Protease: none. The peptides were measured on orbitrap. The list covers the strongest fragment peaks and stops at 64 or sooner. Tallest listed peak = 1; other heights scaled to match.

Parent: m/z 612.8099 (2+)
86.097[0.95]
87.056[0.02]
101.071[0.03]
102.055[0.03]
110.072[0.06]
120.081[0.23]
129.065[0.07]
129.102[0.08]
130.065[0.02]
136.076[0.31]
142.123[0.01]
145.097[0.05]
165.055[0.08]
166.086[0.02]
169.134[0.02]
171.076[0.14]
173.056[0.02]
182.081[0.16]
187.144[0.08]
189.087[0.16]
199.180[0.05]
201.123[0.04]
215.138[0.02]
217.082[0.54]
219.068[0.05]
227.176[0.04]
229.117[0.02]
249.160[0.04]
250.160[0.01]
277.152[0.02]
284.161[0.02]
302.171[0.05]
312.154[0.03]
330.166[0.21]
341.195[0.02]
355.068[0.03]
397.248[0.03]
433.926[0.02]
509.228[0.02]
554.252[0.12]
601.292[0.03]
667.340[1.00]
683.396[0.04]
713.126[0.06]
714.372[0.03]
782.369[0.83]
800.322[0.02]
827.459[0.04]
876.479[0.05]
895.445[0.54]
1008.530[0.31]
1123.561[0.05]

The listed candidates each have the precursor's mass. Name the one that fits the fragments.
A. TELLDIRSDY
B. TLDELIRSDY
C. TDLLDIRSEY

C fits best. The b and y ions that match come to 2 for A, 5 for B and 10 for C.

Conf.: 0.99
Fragment matches:
  86.097 Imm-L/I
  102.055 Imm-E
  136.076 Imm-Y
  182.081 y1+
  189.087 a2+
  199.180 internal LL-CO
  201.123 internal DL-CO
  217.082 b2+
  227.176 internal LL
  229.117 internal DL
  302.171 a3+
  312.154 b3-H2O+
  330.166 b3+
  554.252 y4+
  667.340 y5+
  782.369 y6+
  827.459 b7+
  895.445 y7+
  1008.530 y8+
  1123.561 y9+